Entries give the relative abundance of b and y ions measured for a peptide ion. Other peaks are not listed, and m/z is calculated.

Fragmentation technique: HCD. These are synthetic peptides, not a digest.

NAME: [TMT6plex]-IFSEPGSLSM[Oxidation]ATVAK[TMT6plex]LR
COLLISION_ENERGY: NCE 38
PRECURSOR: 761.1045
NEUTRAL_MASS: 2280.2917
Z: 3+
Ion m/z  height  ion
175.119  33  y1
288.203  5  y2
343.254  55  b1
358.753  3  y4++
408.287  11  y5++
458.811  8  y6++
490.323  25  b2
494.329  12  y7++
577.355  18  b3
611.363  7  y9++
645.461  5  y3
706.397  100  b4
711.421  5  y11++
788.458  21  y13++
803.450  4  b5
815.566  14  y5
860.472  11  b6
916.614  14  y6
947.504  26  b7
970.030  5  y16++
987.651  13  y7
1060.588  5  b8
1147.620  5  b9
//

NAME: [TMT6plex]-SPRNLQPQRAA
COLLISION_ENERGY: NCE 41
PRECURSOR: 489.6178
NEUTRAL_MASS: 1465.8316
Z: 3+
Ion m/z  height  ion
161.092  5  y2
271.656  6  y5++
285.682  17  b3++
317.202  46  b1
342.703  16  b4++
399.245  15  b5++
445.252  9  y4
463.274  65  b6++
511.801  8  b7++
542.305  100  y5
570.356  3  b3
575.826  28  y10++
670.363  19  y6
684.399  3  b4
783.447  16  y7
797.483  5  b5
897.490  22  y8
925.542  7  b6
//

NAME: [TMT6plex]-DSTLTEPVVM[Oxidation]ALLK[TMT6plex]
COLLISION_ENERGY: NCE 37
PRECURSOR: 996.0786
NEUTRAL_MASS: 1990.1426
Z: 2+
Ion m/z  height  ion
345.197  31  b1
376.276  68  y1
432.229  19  b2
489.360  42  y2
533.277  46  b3
558.357  2  y8++
602.444  21  y3
646.361  48  b4
673.481  25  y4
747.409  47  b5
820.516  5  y5
876.451  100  b6
919.585  3  y6
973.504  14  b7
1072.572  29  b8
1115.706  11  y8
1171.641  18  b9
1244.749  1  y9
1318.676  3  b10
1345.796  2  y10
1389.713  2  b11
1502.797  2  b12
1615.881  1  b13
//

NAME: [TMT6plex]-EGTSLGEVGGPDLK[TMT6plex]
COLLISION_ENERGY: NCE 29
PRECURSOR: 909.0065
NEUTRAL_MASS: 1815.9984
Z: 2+
Ion m/z  height  ion
359.213  17  b1
376.276  28  y1
416.234  5  b2
489.360  100  y2
517.282  10  b3
604.314  15  b4
701.440  13  y4
717.398  21  b5
758.461  16  y5
774.419  8  b6
815.482  46  y6
903.462  37  b7
914.551  29  y7
1002.531  39  b8
1043.593  6  y8
1059.552  13  b9
1100.615  28  y9
1116.573  12  b10
1213.699  8  y10
1300.731  8  y11
1328.653  66  b12
1441.737  11  b13
1458.800  13  y13
//